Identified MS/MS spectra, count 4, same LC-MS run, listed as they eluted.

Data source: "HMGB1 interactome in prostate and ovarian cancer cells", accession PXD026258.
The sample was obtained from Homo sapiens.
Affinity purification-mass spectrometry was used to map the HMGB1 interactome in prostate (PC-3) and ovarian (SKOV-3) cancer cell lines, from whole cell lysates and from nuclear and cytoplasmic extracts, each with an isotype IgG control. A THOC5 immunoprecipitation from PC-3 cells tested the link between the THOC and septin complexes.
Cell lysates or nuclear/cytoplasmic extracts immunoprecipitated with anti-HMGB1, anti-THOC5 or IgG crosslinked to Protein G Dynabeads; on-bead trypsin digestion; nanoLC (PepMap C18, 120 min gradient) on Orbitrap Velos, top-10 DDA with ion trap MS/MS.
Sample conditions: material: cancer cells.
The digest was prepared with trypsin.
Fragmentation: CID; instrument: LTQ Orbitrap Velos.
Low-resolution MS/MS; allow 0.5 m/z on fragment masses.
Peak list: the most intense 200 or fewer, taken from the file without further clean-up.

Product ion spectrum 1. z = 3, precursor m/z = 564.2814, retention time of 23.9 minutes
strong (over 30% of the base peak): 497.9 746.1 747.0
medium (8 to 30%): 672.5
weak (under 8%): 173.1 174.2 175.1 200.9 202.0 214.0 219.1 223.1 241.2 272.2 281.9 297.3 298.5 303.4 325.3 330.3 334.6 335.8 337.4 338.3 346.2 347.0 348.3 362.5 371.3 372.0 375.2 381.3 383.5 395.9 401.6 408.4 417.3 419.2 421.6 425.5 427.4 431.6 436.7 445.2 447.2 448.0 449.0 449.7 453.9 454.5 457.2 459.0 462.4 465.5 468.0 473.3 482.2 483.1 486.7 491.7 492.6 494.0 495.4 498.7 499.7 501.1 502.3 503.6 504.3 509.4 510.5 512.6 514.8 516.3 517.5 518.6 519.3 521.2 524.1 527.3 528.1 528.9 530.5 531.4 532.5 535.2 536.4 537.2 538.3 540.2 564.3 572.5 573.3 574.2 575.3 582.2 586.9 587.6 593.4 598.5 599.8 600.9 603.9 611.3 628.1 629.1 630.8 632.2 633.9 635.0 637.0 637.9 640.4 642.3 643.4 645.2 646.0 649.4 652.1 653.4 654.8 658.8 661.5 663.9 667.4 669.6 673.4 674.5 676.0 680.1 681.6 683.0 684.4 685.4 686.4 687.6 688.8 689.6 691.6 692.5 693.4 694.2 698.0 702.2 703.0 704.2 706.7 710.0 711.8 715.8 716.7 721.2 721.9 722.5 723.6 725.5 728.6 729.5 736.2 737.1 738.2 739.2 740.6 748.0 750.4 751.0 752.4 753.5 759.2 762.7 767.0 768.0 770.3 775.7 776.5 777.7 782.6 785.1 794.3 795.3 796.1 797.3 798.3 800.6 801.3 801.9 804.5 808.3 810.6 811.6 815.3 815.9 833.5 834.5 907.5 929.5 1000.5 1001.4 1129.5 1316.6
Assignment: TVFAEHISDECKRR
Probability: 90%
Protein's organism: Homo sapiens
Identified fragments:
ion	m/z
y5++	346.2
y9++	572.5
y10++	637.0
y11++	672.5
y12++	746.1
y12+++	497.9
b2	200.9
y12-H2O++	737.1
a2	173.1

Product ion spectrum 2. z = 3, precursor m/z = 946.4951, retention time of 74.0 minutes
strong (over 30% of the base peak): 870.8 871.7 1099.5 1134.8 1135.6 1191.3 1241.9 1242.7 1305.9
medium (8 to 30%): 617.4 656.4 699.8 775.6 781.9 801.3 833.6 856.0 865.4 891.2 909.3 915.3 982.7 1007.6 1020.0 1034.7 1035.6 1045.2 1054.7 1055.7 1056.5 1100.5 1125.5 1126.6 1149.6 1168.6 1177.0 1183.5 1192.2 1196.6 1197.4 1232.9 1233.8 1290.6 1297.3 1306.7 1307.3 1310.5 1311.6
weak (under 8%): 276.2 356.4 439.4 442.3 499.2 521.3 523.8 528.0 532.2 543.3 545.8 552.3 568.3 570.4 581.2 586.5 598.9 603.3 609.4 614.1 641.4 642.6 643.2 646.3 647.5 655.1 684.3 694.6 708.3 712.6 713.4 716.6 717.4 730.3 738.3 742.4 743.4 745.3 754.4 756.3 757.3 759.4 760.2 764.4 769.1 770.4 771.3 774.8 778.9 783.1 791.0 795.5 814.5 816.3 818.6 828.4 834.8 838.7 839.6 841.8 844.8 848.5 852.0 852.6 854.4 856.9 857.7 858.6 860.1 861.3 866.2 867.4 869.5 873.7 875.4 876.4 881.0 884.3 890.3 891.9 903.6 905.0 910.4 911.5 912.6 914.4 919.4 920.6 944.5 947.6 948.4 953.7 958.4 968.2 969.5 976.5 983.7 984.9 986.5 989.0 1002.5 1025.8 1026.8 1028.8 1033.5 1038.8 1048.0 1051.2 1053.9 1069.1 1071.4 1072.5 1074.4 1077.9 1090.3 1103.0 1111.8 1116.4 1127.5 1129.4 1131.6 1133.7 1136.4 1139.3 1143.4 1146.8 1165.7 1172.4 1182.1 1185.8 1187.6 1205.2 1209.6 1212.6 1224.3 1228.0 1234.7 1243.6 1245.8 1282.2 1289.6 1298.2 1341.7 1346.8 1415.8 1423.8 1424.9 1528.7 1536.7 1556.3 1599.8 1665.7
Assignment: NIKTIAECLADELINAAKGSSNSYAIK
Probability: 90%
Protein's organism: Homo sapiens
Identified fragments:
ion	m/z
y8	869.5
y10	1054.7
y11	1125.5
y12	1196.6
y13	1310.5
y14	1423.8
y15	1536.7
y16++	833.6
y17++	891.2
y20++	1034.7
y21++	1099.5
y22++	1134.8
y23++	1191.3
y24++	1241.9
y25++	1305.9
y25+++	870.8
b5	570.4
b6	641.4
b7	770.4
b9	986.5
y10 13C	1055.7
y14 13C	1424.9

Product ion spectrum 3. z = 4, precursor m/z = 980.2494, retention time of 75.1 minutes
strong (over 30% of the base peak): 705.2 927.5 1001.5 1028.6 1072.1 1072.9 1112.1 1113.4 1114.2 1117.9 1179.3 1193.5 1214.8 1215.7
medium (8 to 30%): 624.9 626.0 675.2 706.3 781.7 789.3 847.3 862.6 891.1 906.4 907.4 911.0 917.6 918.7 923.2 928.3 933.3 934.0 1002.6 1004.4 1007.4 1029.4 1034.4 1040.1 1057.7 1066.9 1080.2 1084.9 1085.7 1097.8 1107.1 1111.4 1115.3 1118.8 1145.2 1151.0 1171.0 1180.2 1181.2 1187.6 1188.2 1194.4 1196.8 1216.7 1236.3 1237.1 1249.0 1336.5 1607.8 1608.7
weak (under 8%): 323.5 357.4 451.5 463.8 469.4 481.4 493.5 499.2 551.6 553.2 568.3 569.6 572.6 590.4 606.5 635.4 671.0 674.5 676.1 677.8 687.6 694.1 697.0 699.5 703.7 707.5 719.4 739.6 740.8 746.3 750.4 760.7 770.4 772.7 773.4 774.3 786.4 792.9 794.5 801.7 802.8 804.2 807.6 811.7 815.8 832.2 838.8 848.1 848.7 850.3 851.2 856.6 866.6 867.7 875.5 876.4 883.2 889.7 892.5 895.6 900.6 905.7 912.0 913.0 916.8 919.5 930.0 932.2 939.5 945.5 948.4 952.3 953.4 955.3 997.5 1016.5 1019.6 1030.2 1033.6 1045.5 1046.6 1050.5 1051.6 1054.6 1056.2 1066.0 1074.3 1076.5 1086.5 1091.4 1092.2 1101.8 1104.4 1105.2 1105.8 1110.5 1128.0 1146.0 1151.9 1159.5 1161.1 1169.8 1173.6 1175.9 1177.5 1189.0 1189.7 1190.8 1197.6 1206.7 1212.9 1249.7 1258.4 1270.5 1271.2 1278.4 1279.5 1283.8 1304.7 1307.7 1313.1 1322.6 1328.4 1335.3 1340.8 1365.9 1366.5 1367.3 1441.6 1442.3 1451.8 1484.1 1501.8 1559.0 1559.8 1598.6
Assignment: VLKQVHPDTGISSKAMGIMNSFVNDIFERIAGEASR
Probability: 90%
PTMs: none
Identified fragments:
ion	m/z
y11++	624.9
y15++	862.6
y18++	1028.6
y19++	1084.9
y21++	1179.3
y22++	1214.8
y25+++	911.0
y30+++	1072.1
y31+++	1117.9
y33+++	1193.5
y34+++	1236.3
b4	469.4
b6	705.2
b8	917.6
b25+++	891.1
b10-H2O	1057.7
b15++ or b22+++	781.7
y28+++ or b9-NH3	1001.5
b35+++ or y11	1249.0
b6 13C	706.3

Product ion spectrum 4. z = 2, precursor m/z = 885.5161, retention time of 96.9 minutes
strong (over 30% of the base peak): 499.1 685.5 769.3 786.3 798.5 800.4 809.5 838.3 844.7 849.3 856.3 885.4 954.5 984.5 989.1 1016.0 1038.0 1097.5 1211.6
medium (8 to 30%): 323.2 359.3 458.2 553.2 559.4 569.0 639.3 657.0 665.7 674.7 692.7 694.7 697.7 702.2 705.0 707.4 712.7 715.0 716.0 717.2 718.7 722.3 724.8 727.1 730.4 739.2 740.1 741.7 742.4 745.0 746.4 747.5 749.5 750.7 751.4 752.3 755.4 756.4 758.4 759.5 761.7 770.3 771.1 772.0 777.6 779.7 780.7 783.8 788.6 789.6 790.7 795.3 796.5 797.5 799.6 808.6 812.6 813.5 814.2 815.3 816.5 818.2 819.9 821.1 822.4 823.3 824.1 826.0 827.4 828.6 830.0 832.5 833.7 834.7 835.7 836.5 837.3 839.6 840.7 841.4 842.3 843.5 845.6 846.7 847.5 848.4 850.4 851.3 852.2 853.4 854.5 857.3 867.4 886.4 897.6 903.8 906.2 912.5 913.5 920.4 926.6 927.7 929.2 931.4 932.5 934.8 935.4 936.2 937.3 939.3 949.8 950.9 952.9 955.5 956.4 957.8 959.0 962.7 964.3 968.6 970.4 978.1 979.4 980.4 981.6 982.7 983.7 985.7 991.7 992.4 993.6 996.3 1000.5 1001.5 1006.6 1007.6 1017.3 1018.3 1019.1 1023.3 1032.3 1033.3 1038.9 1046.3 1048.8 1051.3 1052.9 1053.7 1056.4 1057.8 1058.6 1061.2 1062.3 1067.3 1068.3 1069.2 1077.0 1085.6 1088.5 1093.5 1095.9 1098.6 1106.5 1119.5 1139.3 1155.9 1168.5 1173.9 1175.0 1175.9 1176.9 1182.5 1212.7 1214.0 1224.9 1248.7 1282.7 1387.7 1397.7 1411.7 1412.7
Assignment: GCIVDANLSVLNLVIVK
Probability: 90%
Protein's organism: Homo sapiens
Identified fragments:
ion	m/z
y3	359.3
y4	458.2
y6	685.5
y7	798.5
y8	897.6
y9	984.5
y10	1097.5
y11	1211.6
y12	1282.7
y13	1397.7
b8	786.3
b11	1085.6
b14	1411.7
b10-H2O	954.5
y7 13C	799.6
b10-H2O 13C	955.5
y9 13C	985.7
y10 13C	1098.6
y11 13C	1212.7
b14 13C	1412.7